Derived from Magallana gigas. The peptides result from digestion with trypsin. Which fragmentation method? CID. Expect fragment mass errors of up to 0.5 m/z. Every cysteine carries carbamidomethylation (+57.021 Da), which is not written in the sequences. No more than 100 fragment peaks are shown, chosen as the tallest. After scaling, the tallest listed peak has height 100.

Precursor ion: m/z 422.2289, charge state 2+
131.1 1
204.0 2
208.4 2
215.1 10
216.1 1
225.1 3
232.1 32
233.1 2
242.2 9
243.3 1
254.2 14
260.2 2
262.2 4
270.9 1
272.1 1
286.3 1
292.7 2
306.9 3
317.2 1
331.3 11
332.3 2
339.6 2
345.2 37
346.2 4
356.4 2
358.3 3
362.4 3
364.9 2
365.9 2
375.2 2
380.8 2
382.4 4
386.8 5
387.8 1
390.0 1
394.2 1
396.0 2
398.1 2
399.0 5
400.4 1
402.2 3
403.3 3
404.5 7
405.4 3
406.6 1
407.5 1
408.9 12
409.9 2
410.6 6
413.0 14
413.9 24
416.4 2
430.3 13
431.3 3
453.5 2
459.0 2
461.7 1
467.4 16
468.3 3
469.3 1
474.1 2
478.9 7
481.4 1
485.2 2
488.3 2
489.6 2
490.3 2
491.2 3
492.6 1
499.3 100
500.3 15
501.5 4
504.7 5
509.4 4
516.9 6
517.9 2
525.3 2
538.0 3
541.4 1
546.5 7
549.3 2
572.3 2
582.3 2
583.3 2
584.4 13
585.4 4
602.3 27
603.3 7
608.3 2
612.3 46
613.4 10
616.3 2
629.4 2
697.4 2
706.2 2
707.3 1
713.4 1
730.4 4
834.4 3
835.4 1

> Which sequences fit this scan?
{"ACLPGIGR": "98%"}

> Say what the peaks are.
402.2 [y4]; 499.3 [y5]; 612.3 [y6]; 215.1 [y2-NH3]; 204.0 [a2]; 584.4 [a6]; 232.1 [y2 or b2]; 345.2 [y3 or b3]; 413.0 [precursor-H2O++]; 500.3 [y5 isotope]; 613.4 [y6 isotope]

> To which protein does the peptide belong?
Transferrin-like domain-containing protein (A0A8W8IMA9), residues 497 to 504 (other genes whose proteins hold it: 2).

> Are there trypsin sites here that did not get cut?
The peptide contains none.

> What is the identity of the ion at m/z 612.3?
The peak at m/z 612.3 is y6: the last 6 residues (LPGIGR), charge 1+.

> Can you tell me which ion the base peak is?
For m/z 499.3, the assignment is y5: the last 5 residues (PGIGR), charge 1+.